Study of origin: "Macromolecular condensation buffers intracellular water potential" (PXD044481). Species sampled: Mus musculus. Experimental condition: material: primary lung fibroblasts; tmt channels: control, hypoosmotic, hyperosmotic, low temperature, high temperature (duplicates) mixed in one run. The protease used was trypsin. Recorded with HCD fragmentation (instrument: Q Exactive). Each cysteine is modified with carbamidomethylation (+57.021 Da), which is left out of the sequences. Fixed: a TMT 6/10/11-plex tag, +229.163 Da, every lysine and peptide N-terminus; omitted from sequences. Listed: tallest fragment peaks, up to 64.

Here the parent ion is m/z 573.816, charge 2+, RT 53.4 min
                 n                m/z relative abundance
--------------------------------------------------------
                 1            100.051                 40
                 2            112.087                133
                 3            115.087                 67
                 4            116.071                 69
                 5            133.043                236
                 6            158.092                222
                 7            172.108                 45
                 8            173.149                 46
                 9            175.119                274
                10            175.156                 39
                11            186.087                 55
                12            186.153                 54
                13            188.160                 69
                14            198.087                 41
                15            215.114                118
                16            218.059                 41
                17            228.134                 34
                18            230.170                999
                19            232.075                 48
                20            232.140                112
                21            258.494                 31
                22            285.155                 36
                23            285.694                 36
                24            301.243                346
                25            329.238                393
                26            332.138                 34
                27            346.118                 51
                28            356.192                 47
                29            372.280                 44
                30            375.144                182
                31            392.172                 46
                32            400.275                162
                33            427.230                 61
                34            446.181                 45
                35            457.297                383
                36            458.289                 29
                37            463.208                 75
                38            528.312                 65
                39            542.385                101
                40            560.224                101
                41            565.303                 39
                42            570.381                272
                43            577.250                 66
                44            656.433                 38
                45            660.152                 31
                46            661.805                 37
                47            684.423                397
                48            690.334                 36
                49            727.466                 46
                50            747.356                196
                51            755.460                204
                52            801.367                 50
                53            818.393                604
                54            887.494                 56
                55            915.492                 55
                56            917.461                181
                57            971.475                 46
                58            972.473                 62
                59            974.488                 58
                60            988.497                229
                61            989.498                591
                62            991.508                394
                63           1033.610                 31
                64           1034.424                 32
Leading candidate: VAGINACGR - almost certain
Modifications: only the fixed ones | Elemental formula: C44[13C]4H84N15[15N]O14S | Calculated monoisotopic mass: 1145.6178 Da | Matched intensity: 72% | Bonds covered: 8 of 8 | Taxon: Mus musculus
Marked peaks: 230.170 = cleaved tag; 818.393 = y(8); 684.423 = b(5); 329.238 = b(1); 457.297 = b(3); 301.243 = a(1); 175.119 = y(1); 570.381 = b(4); 133.043 = Imm-C(cam); 158.092 = y(1)-NH3; 755.460 = b(6); 747.356 = y(7); 375.144 = y(3)-NH3; 400.275 = b(2); 112.087 = Imm-R-NH3; 215.114 = y(2)-NH3; 232.140 = y(2); 542.385 = a(4); 560.224 = y(5)-NH3; 463.208 = y(4); 577.250 = y(5); 887.494 = a(7); 186.087 = NA internal; 915.492 = b(7); 346.118 = NAC internal; 801.367 = y(8)-NH3; 232.075 = AC internal; 356.192 = AGIN internal; 727.466 = a(6); 392.172 = y(3); 446.181 = y(4)-NH3; 372.280 = a(2); 218.059 = CG internal; 565.303 = prec-NH3^2+; 656.433 = a(5); 690.334 = y(6); 285.155 = GIN internal; 228.134 = IN internal